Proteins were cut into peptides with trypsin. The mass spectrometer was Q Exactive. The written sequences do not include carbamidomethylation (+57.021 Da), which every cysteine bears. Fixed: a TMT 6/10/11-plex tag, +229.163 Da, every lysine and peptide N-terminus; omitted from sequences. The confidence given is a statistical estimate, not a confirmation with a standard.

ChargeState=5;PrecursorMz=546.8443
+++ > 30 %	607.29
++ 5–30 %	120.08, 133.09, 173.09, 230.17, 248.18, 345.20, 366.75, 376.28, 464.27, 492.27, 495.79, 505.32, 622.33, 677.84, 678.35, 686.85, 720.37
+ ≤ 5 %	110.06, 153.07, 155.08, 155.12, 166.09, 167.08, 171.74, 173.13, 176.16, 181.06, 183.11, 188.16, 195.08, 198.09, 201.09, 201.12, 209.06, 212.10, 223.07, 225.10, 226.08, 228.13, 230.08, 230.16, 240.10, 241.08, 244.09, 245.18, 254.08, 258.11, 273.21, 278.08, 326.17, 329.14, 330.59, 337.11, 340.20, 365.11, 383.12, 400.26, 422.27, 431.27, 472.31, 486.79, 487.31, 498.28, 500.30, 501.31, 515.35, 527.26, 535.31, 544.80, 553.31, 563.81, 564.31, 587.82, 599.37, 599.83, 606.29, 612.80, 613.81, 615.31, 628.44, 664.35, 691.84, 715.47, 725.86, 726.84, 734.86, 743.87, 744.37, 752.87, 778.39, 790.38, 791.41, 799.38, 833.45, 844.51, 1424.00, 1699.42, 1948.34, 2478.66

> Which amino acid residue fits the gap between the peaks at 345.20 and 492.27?
That is a gap of 147.07, so it matches phenylalanine (F) (residue mass 147.07).

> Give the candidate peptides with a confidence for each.
DFDIAEQNES(ph)S(ph)DEESLRK (prob. 99%)

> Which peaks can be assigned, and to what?
120.08 = F immonium, 173.09 = internal AE-CO, 173.13 = internal SL-CO, 183.11 = internal SL-H2O, 201.09 = internal AE, 201.12 = internal SL, 226.08 = internal NE-H2O, 230.17 = whole tag, 240.10 = internal EQ-H2O, 244.09 = internal NE, 258.11 = internal EQ, 329.14 = internal AEQ, 345.20 = b1, 366.75 = y4(2+), 376.28 = y1, 422.27 = y5-H2O(2+), 431.27 = y5(2+), 464.27 = a2, 486.79 = y6-H2O(2+), 492.27 = b2, 495.79 = y6(2+), 515.35 = y2-NH3, 553.31 = y7(2+), 587.82 = y8-H3PO4(2+), 607.29 = b3, 628.44 = y3-NH3, 715.47 = y4-NH3, 720.37 = b4, 791.41 = b5, 844.51 = y5-NH3

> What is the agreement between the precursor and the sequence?
The calculated value is m/z 546.8448, and the resulting error is -0.9 ppm.

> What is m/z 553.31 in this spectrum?
For m/z 553.31, the assignment is y7(2+): the last 7 residues (DEESLRK), charge 2+.

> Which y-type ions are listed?
y1, y4, y5, y6 and y7.

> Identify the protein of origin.
DnaJ homolog subfamily C member 1 (DNAJC1, Q96KC8), residues 470 to 487.